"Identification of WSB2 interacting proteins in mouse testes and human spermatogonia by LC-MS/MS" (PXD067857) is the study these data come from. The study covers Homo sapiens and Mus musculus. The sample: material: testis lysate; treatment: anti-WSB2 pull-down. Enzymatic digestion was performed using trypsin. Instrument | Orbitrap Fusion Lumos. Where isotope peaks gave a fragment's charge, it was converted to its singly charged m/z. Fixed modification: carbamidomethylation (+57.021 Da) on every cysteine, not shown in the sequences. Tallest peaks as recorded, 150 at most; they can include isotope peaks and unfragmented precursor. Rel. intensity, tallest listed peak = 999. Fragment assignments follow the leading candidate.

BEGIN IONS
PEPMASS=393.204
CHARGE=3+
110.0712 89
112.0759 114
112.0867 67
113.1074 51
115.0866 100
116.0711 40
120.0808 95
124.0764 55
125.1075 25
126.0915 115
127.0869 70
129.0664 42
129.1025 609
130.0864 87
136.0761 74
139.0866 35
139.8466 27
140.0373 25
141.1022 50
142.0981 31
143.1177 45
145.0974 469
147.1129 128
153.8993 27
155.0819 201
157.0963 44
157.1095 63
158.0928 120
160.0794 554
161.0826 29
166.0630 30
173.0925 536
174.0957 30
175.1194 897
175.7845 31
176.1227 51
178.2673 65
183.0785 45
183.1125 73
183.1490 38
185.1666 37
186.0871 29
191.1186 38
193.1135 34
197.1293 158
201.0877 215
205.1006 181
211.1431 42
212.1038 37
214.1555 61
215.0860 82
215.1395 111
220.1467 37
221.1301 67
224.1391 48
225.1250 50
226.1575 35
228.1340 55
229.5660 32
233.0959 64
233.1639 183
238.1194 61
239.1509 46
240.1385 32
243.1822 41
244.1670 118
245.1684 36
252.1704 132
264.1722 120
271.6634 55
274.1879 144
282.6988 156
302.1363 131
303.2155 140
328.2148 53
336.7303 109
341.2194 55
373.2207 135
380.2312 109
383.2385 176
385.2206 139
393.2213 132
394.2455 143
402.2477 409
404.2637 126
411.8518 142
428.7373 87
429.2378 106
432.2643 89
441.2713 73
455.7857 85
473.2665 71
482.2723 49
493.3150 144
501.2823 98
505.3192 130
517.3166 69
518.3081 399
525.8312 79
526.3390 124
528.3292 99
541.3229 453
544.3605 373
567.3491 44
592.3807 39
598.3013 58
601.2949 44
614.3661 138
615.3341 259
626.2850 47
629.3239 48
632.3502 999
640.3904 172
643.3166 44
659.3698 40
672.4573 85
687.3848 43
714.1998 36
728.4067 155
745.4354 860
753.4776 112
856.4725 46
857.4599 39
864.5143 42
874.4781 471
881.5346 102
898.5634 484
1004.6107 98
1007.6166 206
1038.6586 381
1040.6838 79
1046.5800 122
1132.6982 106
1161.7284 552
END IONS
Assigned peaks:
mz,ion
112.0867,imm(R-NH3)
157.1095,y1-H2O+
158.0928,y1-NH3+
175.1194,y1+
176.1227,y1+ isotope
205.1006,a2+
215.0860,b2-H2O+
233.0959,b2+
302.1363,internal TAE
303.2155,y2+
373.2207,y6++
404.2637,y3+
428.7373,y7-H2O++
473.2665,y8++
501.2823,y4-NH3+
518.3081,y4+
632.3502,y5+
728.4067,y6-NH3+
745.4354,y6+
856.4725,y7-H2O+
857.4599,y7-NH3+
874.4781,y7+
Putative peptide: MTAELNNTKR
Confidence in the match: near certain, 99%
Other candidates: none found
PTMs: none | Monoisotopic mass: 1176.5921 Da | Matched intensity: 29% | Backbone bonds with an ion: 8 of 9 | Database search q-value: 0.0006 | Source protein: Centrosomal protein of 72 kDa (Cep72, Q9D3R3) | Measured neutral mass: 1176.590 Da